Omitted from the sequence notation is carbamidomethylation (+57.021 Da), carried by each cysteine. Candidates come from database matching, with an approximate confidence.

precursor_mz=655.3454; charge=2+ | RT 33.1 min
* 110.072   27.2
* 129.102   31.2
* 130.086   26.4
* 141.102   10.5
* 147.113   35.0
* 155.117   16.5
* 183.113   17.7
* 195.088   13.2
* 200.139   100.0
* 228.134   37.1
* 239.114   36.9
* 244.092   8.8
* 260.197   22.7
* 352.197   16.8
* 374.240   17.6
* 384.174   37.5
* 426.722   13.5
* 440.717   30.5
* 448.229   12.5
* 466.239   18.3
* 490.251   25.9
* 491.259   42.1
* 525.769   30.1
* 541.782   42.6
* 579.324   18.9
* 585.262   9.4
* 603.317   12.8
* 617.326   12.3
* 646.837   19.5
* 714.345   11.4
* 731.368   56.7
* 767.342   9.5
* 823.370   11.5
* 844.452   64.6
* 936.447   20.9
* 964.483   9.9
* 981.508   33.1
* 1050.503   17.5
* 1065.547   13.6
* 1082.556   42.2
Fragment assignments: y1 (147.113), y2 (260.197), y3 (374.240), y5 (617.326), y6 (731.368), y7 (844.452), y8 (981.508), y8^2+ (491.259), y9 (1082.556), y9^2+ (541.782), b2 (228.134), b4 (466.239), b5 (579.324), b8 (936.447), b9 (1050.503), y1-H2O (129.102), y1-NH3 (130.086), y6-NH3 (714.345), y8-NH3 (964.483), b4-H2O (448.229), a2 (200.139), parent-NH3^2+ (646.837), internal-TH (239.114), internal-NE (244.092), internal-ITH (352.197), imm. H (110.072)
Peptide candidates: {"NITHLNNENLK": 0.99}
Elemental formula: C55H92N18O19; Cleavages seen: 8 of 10; Protein match: Cyclin-dependent kinase 5 activator 1 (CDK5R1, Q15078); Protein positions: 77-87; Organism: Homo sapiens; Precursor neutral mass: 1308.676 Da; Residues the ladder does not order: N1-I2, N7-E8

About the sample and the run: The sample was taken from Homo sapiens. The experiment used HCD for fragmentation.